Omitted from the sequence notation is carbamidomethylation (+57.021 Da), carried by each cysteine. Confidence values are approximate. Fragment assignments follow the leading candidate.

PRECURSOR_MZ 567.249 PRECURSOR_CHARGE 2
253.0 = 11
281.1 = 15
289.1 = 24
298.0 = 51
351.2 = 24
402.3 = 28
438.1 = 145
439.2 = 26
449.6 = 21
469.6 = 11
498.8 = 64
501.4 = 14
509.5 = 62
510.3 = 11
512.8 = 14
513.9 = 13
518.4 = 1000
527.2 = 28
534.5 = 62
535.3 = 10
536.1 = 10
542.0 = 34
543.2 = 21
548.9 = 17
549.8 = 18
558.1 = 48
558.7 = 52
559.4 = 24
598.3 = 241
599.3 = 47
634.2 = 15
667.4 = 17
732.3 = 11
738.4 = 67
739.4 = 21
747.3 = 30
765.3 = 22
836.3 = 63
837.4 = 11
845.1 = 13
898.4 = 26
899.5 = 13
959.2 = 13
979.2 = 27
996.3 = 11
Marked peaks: 289.1 (y2), 298.0 (b2), 351.2 (b3-H2O), 402.3 (y3), 438.1 (b4-H3PO4), 439.2 (b4-H3PO4 isotope), 449.6 (y8-H3PO4++), 498.8 (y8++), 518.4 (parent-H3PO4++), 536.1 (b4), 598.3 (y5), 599.3 (y5 isotope), 634.2 (b6-H3PO4), 667.4 (y6-H3PO4), 738.4 (y7-H3PO4), 739.4 (y7-H3PO4 isotope), 765.3 (y6), 836.3 (y7), 837.4 (y7 isotope), 898.4 (y8-H3PO4), 899.5 (y8-H3PO4 isotope)
Peptide: HCAS[+79.9663]PVLNR [near certain]
Monoisotopic mass: 1132.4849 Da
Explained intensity: 77%
Bond coverage: 6 of 8
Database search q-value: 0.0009
Source protein: Spermatogenesis-associated protein 6 (Spata6, Q3U6K5)
Protein's organism: Mus musculus
Residues whose order the peaks leave open: P5-V6, N8-R9

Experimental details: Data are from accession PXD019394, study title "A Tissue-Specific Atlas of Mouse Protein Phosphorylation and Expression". This one is from Mus musculus. Tissue protein extracts separated by SDS-PAGE (65 µg), gel slices digested in-gel with trypsin; phosphopeptides enriched by SCX fractionation and IMAC; LC-MS/MS on LTQ-Velos-Orbitrap. Conditions of this sample: run type: fraction series; material: testis; extract: phosphopeptides, SCX-IMAC enrichment; fraction: 11. Protease: trypsin. Fragmentation technique: CID. MS2 resolution: low (0.5 m/z tolerance).